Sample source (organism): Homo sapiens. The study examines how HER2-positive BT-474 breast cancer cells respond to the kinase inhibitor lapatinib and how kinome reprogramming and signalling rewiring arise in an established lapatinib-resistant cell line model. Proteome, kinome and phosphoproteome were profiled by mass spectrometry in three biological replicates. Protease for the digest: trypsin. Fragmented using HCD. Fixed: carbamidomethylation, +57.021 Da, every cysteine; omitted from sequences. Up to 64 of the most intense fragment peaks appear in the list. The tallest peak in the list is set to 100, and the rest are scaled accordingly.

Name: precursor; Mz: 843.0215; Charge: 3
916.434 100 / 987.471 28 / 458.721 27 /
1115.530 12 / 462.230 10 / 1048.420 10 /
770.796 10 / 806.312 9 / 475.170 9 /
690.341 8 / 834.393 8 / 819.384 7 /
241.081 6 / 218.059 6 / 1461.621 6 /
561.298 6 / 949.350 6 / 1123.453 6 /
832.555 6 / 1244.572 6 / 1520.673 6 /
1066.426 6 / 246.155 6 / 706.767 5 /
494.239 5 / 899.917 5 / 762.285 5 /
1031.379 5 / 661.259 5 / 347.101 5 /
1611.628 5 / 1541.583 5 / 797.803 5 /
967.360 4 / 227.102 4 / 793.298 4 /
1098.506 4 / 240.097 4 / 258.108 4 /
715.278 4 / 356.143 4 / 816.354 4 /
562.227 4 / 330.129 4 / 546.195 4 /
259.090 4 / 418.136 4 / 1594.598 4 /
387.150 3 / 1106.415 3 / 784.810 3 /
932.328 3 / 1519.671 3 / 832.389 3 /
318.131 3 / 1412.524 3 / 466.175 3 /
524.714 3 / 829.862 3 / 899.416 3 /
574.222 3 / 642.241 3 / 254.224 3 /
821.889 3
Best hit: [+43.0058]-HHSWSDSSVGCEQAPEEVSEAR, probability 99%
Modified residues: carbamylation on the N-terminus | Chemical formula: C102H151N33O41S | Calculated mass: 2526.0466 Da | Precursor error: -1.6 ppm | Share of listed intensity explained: 79% | Cleavages seen: 14 of 21 | From protein: Midasin (MDN1, Q9NU22) | Neutral mass: 2526.043 Da
Matched peaks:
916.434,y8
987.471,y9
458.721,y8++
1115.530,y10
462.230,y4
1048.420,b9-H2O
770.796,b13++
806.312,b14++
690.341,y6
819.384,y7
241.081,EE-H2O internal
218.059,GC internal
1461.621,y13
561.298,y5
949.350,b8-H2O
1123.453,b10
1244.572,y11
1066.426,b9
246.155,y2
706.767,b12++
494.239,y9++
762.285,b13-NH3++
347.101,GCE internal
1611.628,b14
797.803,b14-NH3++
967.360,b8
227.102,PE internal
793.298,b6
1098.506,y10-NH3
240.097,EQ-H2O internal
258.108,EQ internal
356.143,PEE internal
562.227,b10++
259.090,EE internal
418.136,CEQ internal
1594.598,b14-NH3
387.150,b3-H2O
318.131,b2
1412.524,b12
524.714,b9-H2O++
642.241,b11++